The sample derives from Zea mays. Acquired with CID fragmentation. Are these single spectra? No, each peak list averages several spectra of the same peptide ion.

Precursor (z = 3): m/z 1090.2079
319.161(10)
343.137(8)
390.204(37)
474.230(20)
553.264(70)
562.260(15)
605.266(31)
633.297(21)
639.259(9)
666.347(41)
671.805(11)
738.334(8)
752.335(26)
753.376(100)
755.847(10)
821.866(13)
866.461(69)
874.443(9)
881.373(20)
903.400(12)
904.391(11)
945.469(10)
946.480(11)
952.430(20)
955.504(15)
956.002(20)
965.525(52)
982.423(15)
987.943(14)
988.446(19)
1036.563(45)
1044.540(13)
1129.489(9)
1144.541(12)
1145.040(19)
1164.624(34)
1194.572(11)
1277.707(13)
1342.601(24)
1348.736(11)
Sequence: MTQIMFETFN(deam)VPAM(ox)YVAIQAVLSLYASGR
Match confidence: 0.98
PTMs: deamidation on N10 and oxidation on M14
Formula: C148H230N34O43S3
Monoisotopic mass: 3267.6018 Da
Order not fixed by the main ion series: M1-I4, N10-V16, A26-R29
Peak annotations: {"390.204": "y4", "553.264": "y5", "666.347": "y6", "753.376": "y7", "866.461": "y8", "965.525": "y9", "1036.563": "y10", "1164.624": "y11", "1277.707": "y12", "1348.736": "y13", "474.230": "b4", "605.266": "b5", "752.335": "b6", "881.373": "b7", "982.423": "b8", "1129.489": "b9", "343.137": "b3-H2O"}